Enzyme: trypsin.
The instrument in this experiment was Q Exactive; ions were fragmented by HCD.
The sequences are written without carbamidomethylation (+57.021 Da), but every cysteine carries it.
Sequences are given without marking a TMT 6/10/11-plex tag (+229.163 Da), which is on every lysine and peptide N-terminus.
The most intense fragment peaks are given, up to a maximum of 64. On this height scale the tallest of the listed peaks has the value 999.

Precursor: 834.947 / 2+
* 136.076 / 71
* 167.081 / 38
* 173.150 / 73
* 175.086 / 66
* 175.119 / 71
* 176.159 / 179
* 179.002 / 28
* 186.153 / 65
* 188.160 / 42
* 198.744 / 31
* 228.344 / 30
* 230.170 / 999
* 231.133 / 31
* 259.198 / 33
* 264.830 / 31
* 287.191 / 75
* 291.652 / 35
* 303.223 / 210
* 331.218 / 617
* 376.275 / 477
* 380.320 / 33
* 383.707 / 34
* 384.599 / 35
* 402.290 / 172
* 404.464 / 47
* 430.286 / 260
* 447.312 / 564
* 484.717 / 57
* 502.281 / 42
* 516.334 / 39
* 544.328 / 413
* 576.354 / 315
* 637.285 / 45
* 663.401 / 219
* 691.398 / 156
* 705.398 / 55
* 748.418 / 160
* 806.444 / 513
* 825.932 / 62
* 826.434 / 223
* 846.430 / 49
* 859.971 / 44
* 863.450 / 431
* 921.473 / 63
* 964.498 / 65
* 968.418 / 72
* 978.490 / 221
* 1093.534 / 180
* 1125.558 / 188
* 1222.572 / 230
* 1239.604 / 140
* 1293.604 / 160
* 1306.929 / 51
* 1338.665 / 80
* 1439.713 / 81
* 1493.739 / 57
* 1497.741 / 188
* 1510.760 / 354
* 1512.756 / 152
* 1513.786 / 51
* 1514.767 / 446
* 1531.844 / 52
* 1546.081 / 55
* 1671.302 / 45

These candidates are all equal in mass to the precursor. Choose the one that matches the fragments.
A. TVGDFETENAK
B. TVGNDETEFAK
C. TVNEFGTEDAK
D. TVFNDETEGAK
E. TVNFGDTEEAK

Candidate E, TVNFGDTEEAK. Counting the matched b and y ions gives 8 for A, 8 for B, 11 for C, 10 for D and 20 for E.

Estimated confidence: almost certain, 99%
Annotation: {"cleaved tag": 230.170, "a1+": 303.223, "b1+": 331.218, "y1+": 376.275, "a2+": 402.290, "b2+": 430.286, "y2+": 447.312, "a3+": 516.334, "b3+": 544.328, "y3+": 576.354, "a4+": 663.401, "b4+": 691.398, "y4+": 705.398, "b5+": 748.418, "y5+": 806.444, "precursor-H2O++": 825.932, "precursor-NH3++": 826.434, "b6+": 863.450, "y6+": 921.473, "b7+": 964.498, "y7+": 978.490, "b8+": 1093.534, "y8+": 1125.558, "b9+": 1222.572, "y9+": 1239.604, "b10+": 1293.604, "y10+": 1338.665}